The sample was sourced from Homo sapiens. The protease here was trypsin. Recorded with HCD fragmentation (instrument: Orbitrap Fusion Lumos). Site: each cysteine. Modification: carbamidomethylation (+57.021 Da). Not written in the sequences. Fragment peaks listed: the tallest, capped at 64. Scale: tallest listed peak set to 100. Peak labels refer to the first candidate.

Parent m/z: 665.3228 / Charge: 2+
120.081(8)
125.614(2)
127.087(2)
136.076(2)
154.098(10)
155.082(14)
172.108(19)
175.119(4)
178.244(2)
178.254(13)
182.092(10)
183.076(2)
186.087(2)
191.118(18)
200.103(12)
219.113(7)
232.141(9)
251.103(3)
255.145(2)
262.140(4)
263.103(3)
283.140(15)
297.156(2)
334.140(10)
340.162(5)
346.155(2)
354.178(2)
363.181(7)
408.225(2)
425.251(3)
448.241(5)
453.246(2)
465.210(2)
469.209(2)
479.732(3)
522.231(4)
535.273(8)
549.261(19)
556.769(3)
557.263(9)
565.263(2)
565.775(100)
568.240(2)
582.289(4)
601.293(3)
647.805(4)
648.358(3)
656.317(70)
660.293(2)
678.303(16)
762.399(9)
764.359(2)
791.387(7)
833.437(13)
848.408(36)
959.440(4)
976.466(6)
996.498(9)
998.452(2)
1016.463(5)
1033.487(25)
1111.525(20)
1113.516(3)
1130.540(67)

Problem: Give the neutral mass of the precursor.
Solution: In daltons, 1328.631, from (m/z − 1.00728) × 2.

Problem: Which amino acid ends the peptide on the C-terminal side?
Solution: Lysine [K].

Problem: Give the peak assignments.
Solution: 262.140 y2, 448.241 y4, 535.273 y5, 648.358 y6, 762.399 y7, 833.437 y8, 996.498 y9, 1111.525 y10, 219.113 b2, 334.140 b3, 568.240 b5, 191.118 a2, 656.317 prec-H2O 2+, 120.081 immonium F, 136.076 immonium Y

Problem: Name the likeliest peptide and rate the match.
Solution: AFDYANLSSVDK
Confidence: near certain, 99%

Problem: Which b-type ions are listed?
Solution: b2, b3 and b5.

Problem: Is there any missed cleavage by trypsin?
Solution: No missed cleavages.